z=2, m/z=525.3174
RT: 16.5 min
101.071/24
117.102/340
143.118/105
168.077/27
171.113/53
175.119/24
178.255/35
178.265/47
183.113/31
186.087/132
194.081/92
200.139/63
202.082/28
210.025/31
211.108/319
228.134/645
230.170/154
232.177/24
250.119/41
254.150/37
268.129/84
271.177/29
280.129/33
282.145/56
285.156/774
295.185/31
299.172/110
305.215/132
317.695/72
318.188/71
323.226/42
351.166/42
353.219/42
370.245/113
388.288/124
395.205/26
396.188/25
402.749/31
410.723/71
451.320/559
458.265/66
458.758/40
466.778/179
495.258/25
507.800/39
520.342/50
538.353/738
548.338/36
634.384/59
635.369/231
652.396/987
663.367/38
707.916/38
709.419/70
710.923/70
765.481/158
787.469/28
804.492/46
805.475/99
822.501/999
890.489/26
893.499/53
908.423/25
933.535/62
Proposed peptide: VQGLNSK[TMTpro] [0.99]
Elemental formula: C39[13C]7H81N11[15N]2O14; Calculated mass: 1048.6201 Da; Mass error: +0.1 ppm; Bonds covered: 5 of 6; Species: Mus musculus; Neutral mass: 1048.620 Da; Order not fixed by the main ion series: V1-Q2
Peak annotations: 101.071: imm. Q | 143.118: int GL-CO | 171.113: int GL | 186.087: int QG | 200.139: a2+ | 202.082: int NS | 211.108: b2-NH3+ | 228.134: b2+ | 268.129: b3-NH3+ | 285.156: b3+ | 299.172: int QGL | 305.215: intact tag | 402.749: y5-H2O++ | 451.320: y1+ | 466.778: y6-H2O++ | 495.258: b5-NH3+ | 520.342: y2-H2O+ | 538.353: y2+ | 634.384: y3-H2O+ | 635.369: y3-NH3+ | 652.396: y3+ | 765.481: y4+ | 804.492: y5-H2O+ | 805.475: y5-NH3+ | 822.501: y5+ | 933.535: y6-NH3+

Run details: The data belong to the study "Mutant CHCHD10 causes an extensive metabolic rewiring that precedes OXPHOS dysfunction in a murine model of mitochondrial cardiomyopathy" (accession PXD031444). Sampled organism(s): Mus musculus. Conditions of this sample: material: heart. Proteolytic enzyme: trypsin. For these measurements the instrument was Orbitrap Fusion Lumos and fragmentation was done by HCD.